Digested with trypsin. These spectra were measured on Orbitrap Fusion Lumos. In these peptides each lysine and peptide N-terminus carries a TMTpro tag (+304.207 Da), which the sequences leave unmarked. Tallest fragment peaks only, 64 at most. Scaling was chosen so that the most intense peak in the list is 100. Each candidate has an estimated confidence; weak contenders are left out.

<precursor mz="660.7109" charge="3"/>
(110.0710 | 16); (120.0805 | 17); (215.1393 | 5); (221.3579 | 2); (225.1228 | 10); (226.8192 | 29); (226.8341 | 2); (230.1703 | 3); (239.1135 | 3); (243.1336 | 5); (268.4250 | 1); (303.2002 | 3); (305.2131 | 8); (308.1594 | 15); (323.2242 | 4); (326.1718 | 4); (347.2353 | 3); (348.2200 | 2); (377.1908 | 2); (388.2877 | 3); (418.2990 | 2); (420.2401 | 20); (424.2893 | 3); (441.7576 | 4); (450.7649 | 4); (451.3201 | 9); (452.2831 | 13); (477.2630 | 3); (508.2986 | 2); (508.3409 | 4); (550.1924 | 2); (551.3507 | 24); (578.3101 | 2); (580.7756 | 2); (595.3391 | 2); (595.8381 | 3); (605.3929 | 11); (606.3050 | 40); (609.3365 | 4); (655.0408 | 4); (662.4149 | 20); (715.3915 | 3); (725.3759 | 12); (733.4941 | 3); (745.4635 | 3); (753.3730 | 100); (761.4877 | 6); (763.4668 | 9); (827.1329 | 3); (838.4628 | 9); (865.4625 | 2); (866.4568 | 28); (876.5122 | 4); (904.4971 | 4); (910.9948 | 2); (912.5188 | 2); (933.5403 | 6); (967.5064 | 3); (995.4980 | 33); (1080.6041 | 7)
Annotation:
451.32,y1 +K
508.34,y2 +G
605.39,y3 +P
303.20,y3^2
662.41,y4 +G
763.47,y5 +T
450.76,y6^2 +H
715.39,y11^2
477.26,y11^3
452.28,b1 +F
551.35,b2 +V
761.49,b4 +PI
876.51,b5 +N[+0.9840]
933.54,b6 +G
1080.60,b7 +F
609.34,b8^2 +H
441.76,y6-18^2
424.29,a1
733.49,a4
655.04,p-17^3
326.17,int. PIN[+0.9840]
110.07,Imm-H
120.08,Imm-F
305.21,tag ion
Ranked matches:
#1 FVPIN[+0.9840]GFHTGPGK	99%
Formula: C81[13C]14H144N18[15N]4O23
Mass error: -0.9 ppm
Bond coverage: 11 of 12
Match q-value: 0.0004
Measured neutral mass: 1979.111 Da